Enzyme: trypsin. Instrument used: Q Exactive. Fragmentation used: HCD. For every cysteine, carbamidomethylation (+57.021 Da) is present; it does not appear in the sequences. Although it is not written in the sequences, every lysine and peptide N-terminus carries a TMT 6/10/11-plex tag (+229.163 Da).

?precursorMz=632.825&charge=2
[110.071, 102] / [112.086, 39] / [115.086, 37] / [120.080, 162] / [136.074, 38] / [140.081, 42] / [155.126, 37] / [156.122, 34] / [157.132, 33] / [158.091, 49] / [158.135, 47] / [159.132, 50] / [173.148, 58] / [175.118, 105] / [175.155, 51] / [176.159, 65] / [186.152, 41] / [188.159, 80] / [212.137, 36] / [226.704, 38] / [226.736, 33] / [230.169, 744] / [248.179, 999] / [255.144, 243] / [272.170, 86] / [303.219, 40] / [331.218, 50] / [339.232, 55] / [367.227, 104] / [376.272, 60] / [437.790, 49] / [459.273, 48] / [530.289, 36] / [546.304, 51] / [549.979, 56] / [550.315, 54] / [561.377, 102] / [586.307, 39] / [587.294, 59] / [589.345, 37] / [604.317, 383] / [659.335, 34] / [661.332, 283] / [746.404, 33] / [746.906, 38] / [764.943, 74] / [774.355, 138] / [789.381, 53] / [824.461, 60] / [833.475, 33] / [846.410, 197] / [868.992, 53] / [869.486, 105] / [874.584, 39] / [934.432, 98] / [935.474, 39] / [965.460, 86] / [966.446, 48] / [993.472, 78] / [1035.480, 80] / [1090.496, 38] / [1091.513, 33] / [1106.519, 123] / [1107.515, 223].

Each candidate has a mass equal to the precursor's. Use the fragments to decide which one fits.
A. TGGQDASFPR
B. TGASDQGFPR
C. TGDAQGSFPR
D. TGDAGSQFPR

B = TGASDQGFPR. The number of matched b and y ions is 7 for A, 11 for B, 7 for C and 7 for D.

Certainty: almost certain
Assigned peaks:
y1: 175.118
y2: 272.170
y5: 604.317
y9: 934.432
b1: 331.218
b3: 459.273
b4: 546.304
b5: 661.332
b6: 789.381
b7: 846.410
b8: 993.472
y1-NH3: 158.091
y2-NH3: 255.144
y5-NH3: 587.294
a1: 303.219
Imm-R-NH3: 112.086
Imm-F: 120.080
intact tag: 230.169